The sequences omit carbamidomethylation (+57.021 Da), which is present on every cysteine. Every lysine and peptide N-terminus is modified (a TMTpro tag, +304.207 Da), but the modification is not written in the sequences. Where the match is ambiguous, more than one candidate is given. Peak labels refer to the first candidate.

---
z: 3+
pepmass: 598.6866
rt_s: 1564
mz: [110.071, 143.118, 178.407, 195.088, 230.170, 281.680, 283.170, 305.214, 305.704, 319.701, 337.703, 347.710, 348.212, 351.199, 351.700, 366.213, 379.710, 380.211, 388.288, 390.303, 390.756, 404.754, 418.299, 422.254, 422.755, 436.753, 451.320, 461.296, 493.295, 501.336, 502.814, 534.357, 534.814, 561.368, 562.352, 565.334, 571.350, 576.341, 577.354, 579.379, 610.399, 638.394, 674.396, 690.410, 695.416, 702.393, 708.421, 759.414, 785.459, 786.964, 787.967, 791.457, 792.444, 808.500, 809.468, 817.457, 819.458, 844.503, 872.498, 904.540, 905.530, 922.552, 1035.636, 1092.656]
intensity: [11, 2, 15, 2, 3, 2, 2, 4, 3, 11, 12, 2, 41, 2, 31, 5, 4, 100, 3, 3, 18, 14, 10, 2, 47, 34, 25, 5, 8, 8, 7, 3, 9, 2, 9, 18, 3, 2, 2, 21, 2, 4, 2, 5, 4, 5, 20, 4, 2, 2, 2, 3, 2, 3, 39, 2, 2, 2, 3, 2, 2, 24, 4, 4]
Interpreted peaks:
- 380.21: b4 2+
- 809.47: y4
- 436.75: b5 2+
- 351.70: b3 2+
- 451.32: y1
- 922.55: y5
- 579.38: y2
- 708.42: y3
- 565.33: b2
- 110.07: immonium H
- 418.30: b1
- 534.81: b7-H2O 2+
- 562.35: y2-NH3
- 501.34: b2-CH4SO
- 493.30: b6 2+
- 690.41: y3-H2O
- 702.39: b3
- 695.42: b4-CH4SO
- 1092.66: y7
- 1035.64: y6
- 638.39: b3-CH4SO
- 305.21: tag ion
- 759.41: b4
- 390.30: a1
- 872.50: b5
- 791.46: y4-H2O
- 808.50: b5-CH4SO
- 904.54: y5-H2O
- 561.37: y2-H2O
- 577.35: precursor-CH4SO 3+
- 195.09: int. HG
- 281.68: y2-NH3 2+
- 792.44: y4-NH3
- 674.40: a3
- 844.50: a5
- 905.53: y5-NH3
Top candidate: LM[+15.9949]HGILTEQK 0.99
PTMs: oxidation on M2
Calculated mass: 1793.0366 Da
Matched intensity: 66%
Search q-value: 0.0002
Species: Homo sapiens
Stretches of unproven order: none

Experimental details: Derived from Homo sapiens. Sample conditions: strain: HCT116; material: cell lysate; extract: soluble fraction after 48-58 °C heat gradient; multiplexed treatments: water control, O-acetyl-ADP-ribose, ADP-ribose, nicotinamide, NAD, AMP (1 mM each). Proteins were cut into peptides with trypsin. Recorded with HCD fragmentation (instrument: Orbitrap Fusion Lumos).